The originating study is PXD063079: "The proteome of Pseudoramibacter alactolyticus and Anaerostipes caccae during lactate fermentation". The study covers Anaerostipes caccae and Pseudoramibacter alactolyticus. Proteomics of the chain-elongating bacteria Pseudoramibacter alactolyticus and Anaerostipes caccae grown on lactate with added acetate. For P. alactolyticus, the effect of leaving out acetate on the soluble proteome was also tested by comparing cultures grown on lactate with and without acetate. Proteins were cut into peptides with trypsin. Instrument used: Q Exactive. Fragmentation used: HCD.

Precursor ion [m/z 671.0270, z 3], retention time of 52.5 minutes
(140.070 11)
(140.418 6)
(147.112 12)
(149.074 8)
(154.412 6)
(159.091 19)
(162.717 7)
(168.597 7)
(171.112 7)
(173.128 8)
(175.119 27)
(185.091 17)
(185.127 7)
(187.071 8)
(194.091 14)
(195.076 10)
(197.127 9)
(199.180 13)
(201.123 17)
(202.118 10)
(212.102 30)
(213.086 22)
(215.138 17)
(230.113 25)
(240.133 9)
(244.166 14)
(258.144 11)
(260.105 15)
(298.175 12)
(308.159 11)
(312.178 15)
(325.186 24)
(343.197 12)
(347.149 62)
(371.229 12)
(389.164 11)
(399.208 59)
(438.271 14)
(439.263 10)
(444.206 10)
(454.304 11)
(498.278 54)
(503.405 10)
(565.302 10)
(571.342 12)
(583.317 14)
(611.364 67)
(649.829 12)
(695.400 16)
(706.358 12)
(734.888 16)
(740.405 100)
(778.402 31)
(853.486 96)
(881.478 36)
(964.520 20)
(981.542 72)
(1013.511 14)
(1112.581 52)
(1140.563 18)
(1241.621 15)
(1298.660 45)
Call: QTIISGLGEMQLEIVSHR
Certainty: 99%
Formula: C86H147N25O28S | Calculated monoisotopic mass: 2010.0568 Da | Intensity explained: 78% | Backbone bonds with an ion: 16 of 17 | From protein: Elongation factor G (fusA, E6MJ20) | Taxon: Pseudoramibacter alactolyticus | Order taken from the database: Q1-T2
Ion assignments:
171.112  GL internal
173.128  IS-CO internal
175.119  y1
187.071  GE internal
197.127  TI-H2O internal
201.123  IS internal
202.118  a2
212.102  b2-H2O
213.086  b2-NH3
215.138  TI internal
230.113  b2
240.133  ISG-H2O internal
258.144  ISG internal
260.105  MQ internal
312.178  y2
325.186  b3-H2O
343.197  b3
371.229  IISG internal
399.208  y3
438.271  b4-H2O
439.263  b4-NH3
498.278  y4
583.317  b6-NH3
611.364  y5
649.829  y11^2
695.400  b7-H2O
706.358  y12^2
734.888  y13^2
740.405  y6
778.402  y14^2
853.486  y7
881.478  b9-H2O
964.520  y8-NH3
981.542  y8
1013.511  b10-NH3
1112.581  y9
1140.563  b11-H2O
1241.621  y10
1298.660  y11